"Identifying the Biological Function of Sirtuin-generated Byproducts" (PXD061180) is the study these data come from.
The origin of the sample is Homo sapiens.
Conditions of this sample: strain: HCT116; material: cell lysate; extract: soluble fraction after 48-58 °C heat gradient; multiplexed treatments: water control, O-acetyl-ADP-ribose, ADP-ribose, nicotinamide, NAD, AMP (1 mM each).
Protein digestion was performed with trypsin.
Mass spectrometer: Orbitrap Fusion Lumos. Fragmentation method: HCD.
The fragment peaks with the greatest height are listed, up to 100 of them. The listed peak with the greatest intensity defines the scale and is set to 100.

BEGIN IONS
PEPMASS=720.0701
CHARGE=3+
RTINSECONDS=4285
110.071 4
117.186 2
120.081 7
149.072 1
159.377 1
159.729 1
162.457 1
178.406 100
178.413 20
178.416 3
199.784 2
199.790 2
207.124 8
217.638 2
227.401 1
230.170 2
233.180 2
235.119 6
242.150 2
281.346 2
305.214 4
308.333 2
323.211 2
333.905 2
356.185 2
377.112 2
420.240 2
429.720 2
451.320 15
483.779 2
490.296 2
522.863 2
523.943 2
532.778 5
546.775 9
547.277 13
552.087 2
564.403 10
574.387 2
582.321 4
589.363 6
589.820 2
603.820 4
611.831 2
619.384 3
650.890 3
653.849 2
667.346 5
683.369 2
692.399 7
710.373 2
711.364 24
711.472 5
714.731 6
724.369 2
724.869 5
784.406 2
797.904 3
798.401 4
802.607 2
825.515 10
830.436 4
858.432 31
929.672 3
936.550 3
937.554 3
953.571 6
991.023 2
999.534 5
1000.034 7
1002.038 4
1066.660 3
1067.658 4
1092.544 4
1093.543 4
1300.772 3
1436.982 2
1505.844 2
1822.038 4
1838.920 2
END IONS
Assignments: y1 +K[+304.2071] (451.320); y2 +I (564.403); y3 +F (711.472); y4 +N (825.515); y5 +Q (953.571); y6 +L (1066.660); y8 +PH (1300.772); y8(2+) (650.890); b2 +[+304.2071]-NY (582.321); b3 +E (711.364); b4 +F (858.432); b6 +PH (1092.544); b6(2+) (546.775); b8(2+) +LQ (667.346); b9(2+) +N (724.369); b10(2+) +F (797.904); y5-NH3 (936.550); a3 (683.369); a4 (830.436); Imm-H (110.071); Imm-F (120.081); intact tag (305.214); b10(2+) 13C (798.401); b6 13C (1093.543)
Best match: [+304.2071]-NYEFPHLQNFIK[+304.2071], 0.99
Molecular formula: C90[13C]14H154N20[15N]4O25
Calculated mass: 2157.1868 Da
Matched intensity: 37%
Backbone bonds with an ion: 9 of 11
Neutral mass: 2157.188 Da
Stretches of unproven order: N1-Y2, P5-H6